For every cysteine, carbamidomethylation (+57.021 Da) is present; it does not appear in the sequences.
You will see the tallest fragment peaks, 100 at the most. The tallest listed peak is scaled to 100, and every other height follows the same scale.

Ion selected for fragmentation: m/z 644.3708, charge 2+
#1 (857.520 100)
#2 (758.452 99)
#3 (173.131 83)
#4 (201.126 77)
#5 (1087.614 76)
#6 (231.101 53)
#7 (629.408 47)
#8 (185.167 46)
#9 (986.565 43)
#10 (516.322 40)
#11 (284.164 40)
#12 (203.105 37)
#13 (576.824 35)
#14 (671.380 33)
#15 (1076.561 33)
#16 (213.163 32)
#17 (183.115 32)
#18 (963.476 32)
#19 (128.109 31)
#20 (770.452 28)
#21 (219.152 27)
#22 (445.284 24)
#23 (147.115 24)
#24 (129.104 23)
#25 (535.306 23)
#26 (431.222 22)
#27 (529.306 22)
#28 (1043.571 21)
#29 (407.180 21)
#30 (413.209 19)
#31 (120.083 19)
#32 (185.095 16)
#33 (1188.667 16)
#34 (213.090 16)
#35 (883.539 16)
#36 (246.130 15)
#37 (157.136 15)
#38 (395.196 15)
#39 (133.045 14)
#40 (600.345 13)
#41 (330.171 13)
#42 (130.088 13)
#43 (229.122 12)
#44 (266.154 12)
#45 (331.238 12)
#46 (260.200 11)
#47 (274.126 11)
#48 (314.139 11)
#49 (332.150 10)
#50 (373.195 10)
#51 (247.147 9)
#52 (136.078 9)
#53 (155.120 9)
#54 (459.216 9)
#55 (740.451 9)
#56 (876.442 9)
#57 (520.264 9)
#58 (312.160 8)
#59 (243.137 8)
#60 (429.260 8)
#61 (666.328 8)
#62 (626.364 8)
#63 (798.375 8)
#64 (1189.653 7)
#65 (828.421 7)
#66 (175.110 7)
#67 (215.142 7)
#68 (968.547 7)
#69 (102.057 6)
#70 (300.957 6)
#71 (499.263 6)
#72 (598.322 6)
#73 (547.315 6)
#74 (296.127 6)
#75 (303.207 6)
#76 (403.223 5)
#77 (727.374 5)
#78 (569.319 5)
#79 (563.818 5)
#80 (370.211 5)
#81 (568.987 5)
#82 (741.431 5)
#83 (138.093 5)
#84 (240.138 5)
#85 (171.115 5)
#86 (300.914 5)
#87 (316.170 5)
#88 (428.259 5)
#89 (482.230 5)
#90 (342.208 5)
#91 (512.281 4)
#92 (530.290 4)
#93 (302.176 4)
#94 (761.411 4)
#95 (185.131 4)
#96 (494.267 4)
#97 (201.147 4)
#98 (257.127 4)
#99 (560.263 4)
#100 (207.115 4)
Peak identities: {"147.12": "y1+", "260.20": "y2+", "331.24": "y3+", "445.28": "y4+", "516.32": "y5+", "629.41": "y6+", "758.45": "y7+", "857.52": "y8+", "429.26": "y8++", "986.57": "y9+", "1087.61": "y10+", "1188.67": "y11+", "201.13": "b2+", "302.18": "b3+", "431.22": "b4+", "530.29": "b5+", "129.10": "y1-H2O+", "130.09": "y1-NH3+", "428.26": "y4-NH3+", "741.43": "y7-NH3+", "968.55": "y9-H2O+", "535.31": "y10-H2O++", "183.12": "b2-H2O+", "284.16": "b3-H2O+", "413.21": "b4-H2O+", "512.28": "b5-H2O+", "173.13": "a2+", "403.22": "a4+", "157.14": "internal-LA-CO", "175.11": "internal-TT-CO", "185.10": "internal-TT-H2O", "185.13": "internal-LA", "203.11": "internal-TT", "213.09": "internal-TE-H2O", "215.14": "internal-EL-CO", "229.12": "internal-EV", "231.10": "internal-TE", "243.14": "internal-EL", "257.13": "internal-ANA", "312.16": "internal-TEV-H2O", "314.14": "internal-TTE-H2O", "330.17": "internal-TEV", "332.15": "internal-TTE", "342.21": "internal-VEL", "370.21": "internal-LANA", "459.22": "internal-TEVE", "102.06": "imm(E)"}
Peptide call: VTTEVELANALK
Confidence in the match: 99%
Mods: none
Formula: C56H98N14O20
Calculated monoisotopic mass: 1286.7082 Da
Precursor error: +14.6 ppm
Intensity explained: 62%
Backbone bonds with an ion: 11 of 11
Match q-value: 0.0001
Species: Carnobacterium divergens
Residues the ladder does not order: none
Likely co-fragmented peptide: FVCLVAAPEGVK (2+, m/z 645.36): b2+ 247.15, y3+ 303.21, b3+ 407.18, b4+ 520.26, y5+ 529.31, y6+ 600.35, y7+ 671.38, b7+ 761.41, y8+ 770.45, y9+ 883.54, y10+ 1043.57

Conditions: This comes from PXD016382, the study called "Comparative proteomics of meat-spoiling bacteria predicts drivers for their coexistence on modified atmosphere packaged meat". Recorded for this sample: material: bacterial cells; medium: meat simulation medium; time: exponential growth phase. Proteolytic enzyme: trypsin. Mass spectrometer Q Exactive HF-X, fragmentation HCD.